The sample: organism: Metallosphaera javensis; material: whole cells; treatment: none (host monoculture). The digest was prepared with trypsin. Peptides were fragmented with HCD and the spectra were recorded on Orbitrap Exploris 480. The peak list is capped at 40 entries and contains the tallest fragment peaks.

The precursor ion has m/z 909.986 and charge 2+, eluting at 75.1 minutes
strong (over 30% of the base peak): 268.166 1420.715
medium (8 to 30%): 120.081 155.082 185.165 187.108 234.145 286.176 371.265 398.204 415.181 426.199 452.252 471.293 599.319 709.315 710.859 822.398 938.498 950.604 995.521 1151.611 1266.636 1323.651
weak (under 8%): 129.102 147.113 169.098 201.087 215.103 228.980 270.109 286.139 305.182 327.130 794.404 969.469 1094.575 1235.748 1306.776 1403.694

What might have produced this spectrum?
VSVIPGDGVGPEIFFASK - firm, 99%

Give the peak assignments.
120.081 = imm(F); 129.102 = y1-H2O; 147.113 = y1; 155.082 = internal-PG; 169.098 = b2-H2O; 187.108 = b2; 234.145 = y2; 268.166 = b3-H2O; 270.109 = internal-PGD; 286.176 = b3; 305.182 = y3; 327.130 = internal-PGDG; 426.199 = internal-PGDGV; 452.252 = y4; 599.319 = y5; 710.859 = y14^2+; 938.498 = y8; 995.521 = y9; 1151.611 = y11; 1266.636 = y12; 1323.651 = y13; 1403.694 = y14-NH3; 1420.715 = y14

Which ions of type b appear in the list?
b2 and b3.